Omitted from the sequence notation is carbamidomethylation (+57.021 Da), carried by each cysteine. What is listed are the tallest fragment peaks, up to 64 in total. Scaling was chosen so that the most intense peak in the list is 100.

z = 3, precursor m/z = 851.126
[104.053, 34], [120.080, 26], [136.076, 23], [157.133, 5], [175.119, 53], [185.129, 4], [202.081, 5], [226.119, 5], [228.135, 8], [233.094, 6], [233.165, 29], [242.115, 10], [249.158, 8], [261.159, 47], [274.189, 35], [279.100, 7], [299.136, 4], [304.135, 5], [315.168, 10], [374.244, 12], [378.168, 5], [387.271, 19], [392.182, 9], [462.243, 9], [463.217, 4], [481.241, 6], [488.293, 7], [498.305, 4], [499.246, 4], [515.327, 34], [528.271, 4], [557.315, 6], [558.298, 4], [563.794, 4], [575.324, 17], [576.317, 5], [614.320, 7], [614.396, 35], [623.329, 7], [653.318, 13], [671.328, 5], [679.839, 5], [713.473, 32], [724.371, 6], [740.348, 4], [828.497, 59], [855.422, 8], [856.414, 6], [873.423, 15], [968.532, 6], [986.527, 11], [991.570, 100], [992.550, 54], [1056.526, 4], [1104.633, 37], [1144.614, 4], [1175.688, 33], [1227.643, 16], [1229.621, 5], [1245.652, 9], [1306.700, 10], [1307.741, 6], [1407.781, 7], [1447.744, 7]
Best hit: LFINSPGGSLSATMAIYDVVQLVR
Estimated probability: 99%
Runners-up: none in contention
Modified residues: none
Chemical formula: C115H187N29O34S
Intensity explained: 82%
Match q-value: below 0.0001
Marked peaks: 104.053 is immonium M; 120.080 is immonium F; 136.076 is immonium Y; 157.133 is internal-AI-CO; 175.119 is y1; 185.129 is internal-AI; 202.081 is internal-NS; 228.135 is internal-IN; 233.165 is a2; 242.115 is internal-SPG; 261.159 is b2; 274.189 is y2; 279.100 is internal-YD; 299.136 is internal-NSP; 304.135 is internal-ATM; 315.168 is internal-INS; 374.244 is b3; 378.168 is internal-YDV; 387.271 is y3; 392.182 is internal-IYD; 463.217 is internal-AIYD; 488.293 is b4; 498.305 is y4-NH3; 515.327 is y4; 557.315 is b5-H2O; 558.298 is b5-NH3; 575.324 is b5; 614.396 is y5; 713.473 is y6; 828.497 is y7; 855.422 is b9-H2O; 856.414 is b9-NH3; 968.532 is b10-H2O; 986.527 is b10; 991.570 is y8; 1056.526 is b11-NH3; 1104.633 is y9; 1144.614 is b12; 1175.688 is y10; 1227.643 is b13-H2O; 1245.652 is b13; 1306.700 is y11; 1407.781 is y12; 1447.744 is b15

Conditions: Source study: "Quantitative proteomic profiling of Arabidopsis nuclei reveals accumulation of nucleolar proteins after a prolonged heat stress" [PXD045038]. The analysed material came from Arabidopsis thaliana. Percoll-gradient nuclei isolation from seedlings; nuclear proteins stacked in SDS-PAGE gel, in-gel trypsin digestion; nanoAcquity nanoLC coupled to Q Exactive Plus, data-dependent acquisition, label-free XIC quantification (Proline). The enzyme used for digestion was trypsin. For these measurements the instrument was Q Exactive Plus.